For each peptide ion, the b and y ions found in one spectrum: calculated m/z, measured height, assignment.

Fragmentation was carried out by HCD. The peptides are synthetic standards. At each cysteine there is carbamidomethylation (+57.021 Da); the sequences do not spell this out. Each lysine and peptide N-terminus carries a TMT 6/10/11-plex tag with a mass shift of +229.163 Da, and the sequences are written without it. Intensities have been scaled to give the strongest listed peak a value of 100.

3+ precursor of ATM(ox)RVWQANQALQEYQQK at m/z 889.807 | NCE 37
301.21 22 b(1)
353.20 5 b(4)++
376.28 100 y(1)
402.26 9 b(2)
504.33 84 y(2)
559.80 4 b(7)++
632.39 68 y(3)
652.34 12 b(9)++
705.39 4 b(4)
716.37 28 b(10)++
751.89 35 b(11)++
795.46 94 y(4)
808.43 15 b(12)++
872.46 15 b(13)++
924.50 78 y(5)
936.98 7 b(14)++
1018.51 4 b(15)++
1052.56 68 y(6)
1060.07 4 y(15)++
1082.54 4 b(16)++
1165.64 45 y(7)
1236.68 24 y(8)
1364.74 7 y(9)
1478.78 7 y(10)
1549.82 7 y(11)

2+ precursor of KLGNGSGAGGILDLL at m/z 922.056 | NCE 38
245.19 6 y(2)
536.83 12 b(7)++
572.35 15 b(8)++
587.43 10 b(1)
600.86 22 b(9)++
629.37 100 b(10)++
685.91 34 b(11)++
700.51 4 b(2)
742.45 13 b(12)++
757.53 2 b(3)
799.97 89 b(13)++
856.51 4 b(14)++
871.58 4 b(4)
928.60 2 b(5)
1015.63 3 b(6)
1072.65 4 b(7)
1143.69 3 b(8)
1200.71 3 b(9)
1256.68 1 y(14)
1257.73 9 b(10)
1370.82 4 b(11)
1483.90 1 b(12)
1598.93 1 b(13)

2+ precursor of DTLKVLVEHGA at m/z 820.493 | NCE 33
284.14 47 y(3)
345.20 32 b(1)
413.18 12 y(4)
446.24 6 b(2)
508.33 30 b(5)++
512.25 7 y(5)
559.33 6 b(3)
564.87 67 b(6)++
614.41 50 b(7)++
648.40 10 y(10)++
678.93 100 b(8)++
724.40 4 y(7)
747.46 35 b(9)++
775.97 18 b(10)++
916.59 16 b(4)
1015.66 13 b(5)
1128.74 17 b(6)
1227.81 11 b(7)
1356.85 17 b(8)